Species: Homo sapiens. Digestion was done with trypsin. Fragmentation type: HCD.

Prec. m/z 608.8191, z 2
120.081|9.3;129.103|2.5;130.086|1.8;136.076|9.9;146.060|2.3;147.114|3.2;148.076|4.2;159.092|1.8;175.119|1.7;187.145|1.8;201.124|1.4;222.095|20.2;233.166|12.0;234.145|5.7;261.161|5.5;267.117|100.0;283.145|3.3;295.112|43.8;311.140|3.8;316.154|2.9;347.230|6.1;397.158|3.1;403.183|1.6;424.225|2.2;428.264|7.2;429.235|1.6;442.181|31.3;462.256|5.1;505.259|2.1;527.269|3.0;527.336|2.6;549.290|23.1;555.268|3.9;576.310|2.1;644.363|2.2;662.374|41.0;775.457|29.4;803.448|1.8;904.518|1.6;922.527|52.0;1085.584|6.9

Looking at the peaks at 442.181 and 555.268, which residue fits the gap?
The separation is 113.087, consistent with leucine or isoleucine (L/I) at residue mass 113.084.

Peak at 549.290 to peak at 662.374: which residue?
The match is leucine or isoleucine (L/I): gap 113.084, residue mass 113.084.

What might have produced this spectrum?
MYFIISDLSK
Certainty: confident, 99%

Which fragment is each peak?
m/z 120.081: Imm-F
m/z 129.103: y1-H2O
m/z 130.086: y1-NH3
m/z 136.076: Imm-Y
m/z 147.114: y1
m/z 201.124: int. IS
m/z 233.166: int. FI-CO
m/z 234.145: y2
m/z 261.161: int. FI
m/z 267.117: a2
m/z 283.145: int. YF-CO
m/z 295.112: b2
m/z 311.140: int. YF
m/z 347.230: y3
m/z 403.183: int. SDLS
m/z 424.225: int. YFI
m/z 429.235: int. IISD
m/z 442.181: b3
m/z 462.256: y4
m/z 527.269: a4
m/z 549.290: y5
m/z 555.268: b4
m/z 644.363: y6-H2O
m/z 662.374: y6
m/z 775.457: y7
m/z 904.518: y8-H2O
m/z 922.527: y8
m/z 1085.584: y9

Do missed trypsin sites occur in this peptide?
No missed cleavages.